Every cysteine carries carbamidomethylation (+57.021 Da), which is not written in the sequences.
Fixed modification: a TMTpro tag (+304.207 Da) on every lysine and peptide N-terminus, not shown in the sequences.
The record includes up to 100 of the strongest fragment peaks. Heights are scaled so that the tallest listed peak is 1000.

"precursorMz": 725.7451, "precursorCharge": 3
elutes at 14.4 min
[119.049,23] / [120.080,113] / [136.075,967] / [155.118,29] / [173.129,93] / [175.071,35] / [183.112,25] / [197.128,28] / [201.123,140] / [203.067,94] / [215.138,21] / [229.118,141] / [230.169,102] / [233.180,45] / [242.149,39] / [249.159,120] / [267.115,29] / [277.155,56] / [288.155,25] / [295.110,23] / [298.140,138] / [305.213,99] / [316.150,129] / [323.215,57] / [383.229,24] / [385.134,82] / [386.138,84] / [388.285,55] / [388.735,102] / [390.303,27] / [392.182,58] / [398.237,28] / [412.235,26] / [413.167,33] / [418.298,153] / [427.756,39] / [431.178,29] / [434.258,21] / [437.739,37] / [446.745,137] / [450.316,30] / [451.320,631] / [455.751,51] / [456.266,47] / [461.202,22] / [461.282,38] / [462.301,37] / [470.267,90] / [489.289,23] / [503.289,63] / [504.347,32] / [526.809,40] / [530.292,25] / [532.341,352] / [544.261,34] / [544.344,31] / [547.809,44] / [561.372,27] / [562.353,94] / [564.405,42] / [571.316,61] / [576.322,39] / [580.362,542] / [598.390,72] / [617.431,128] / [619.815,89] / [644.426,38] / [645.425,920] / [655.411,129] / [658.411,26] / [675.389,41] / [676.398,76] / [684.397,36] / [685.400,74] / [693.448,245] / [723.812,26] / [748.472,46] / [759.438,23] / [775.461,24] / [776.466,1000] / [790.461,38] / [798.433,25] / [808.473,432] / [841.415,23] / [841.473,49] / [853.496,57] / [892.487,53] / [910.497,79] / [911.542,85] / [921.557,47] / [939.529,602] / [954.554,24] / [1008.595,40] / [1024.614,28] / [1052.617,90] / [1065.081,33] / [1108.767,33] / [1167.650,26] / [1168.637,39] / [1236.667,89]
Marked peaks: 451.32 = y1 +K; 580.36 = y2 +E; 693.45 = y3 +L; 808.47 = y4 +D; 921.56 = y5 +I; 461.28 = y5 2+; 1008.60 = y6 +S; 418.30 = b1 +L; 532.34 = b2 +N; 645.43 = b3 +L; 776.47 = b4 +M; 939.53 = b5 +Y; 1052.62 = b6 +I; 1167.65 = b7 +D; 562.35 = y2-H2O; 790.46 = y4-H2O; 759.44 = b4-NH3; 1236.67 = b8-H2O; 390.30 = a1; 504.35 = a2; 617.43 = a3; 748.47 = a4; 1024.61 = a6; 173.13 = int. SI-CO; 175.07 = int. DS-CO; 183.11 = int. SI-H2O; 201.12 = int. SI; 203.07 = int. DS; 229.12 = int. ID; 249.16 = int. YI-CO; 267.12 = int. MY-CO; 277.16 = int. YI; 295.11 = int. MY; 298.14 = int. IDS-H2O; 316.15 = int. IDS; 392.18 = int. YID; 431.18 = int. DSID; 136.08 = imm. Y; 305.21 = cleaved tag
Assignment: LNLMYIDSIDLEK (0.99)
Share of listed intensity explained: 72%
From protein: CTP synthase 2 (CTPS2, Q9NRF8)
Location: 332-344
Precursor neutral mass: 2174.213 Da

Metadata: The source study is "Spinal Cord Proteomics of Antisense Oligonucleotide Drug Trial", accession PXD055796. The material is from Homo sapiens. Sample conditions: run type: fraction series; material: spinal cord tissue; extract: high-pH reversed-phase peptide fraction; fraction: 06. Enzyme used for proteolysis: trypsin. Instrument used: Orbitrap Astral. Fragmentation used: HCD.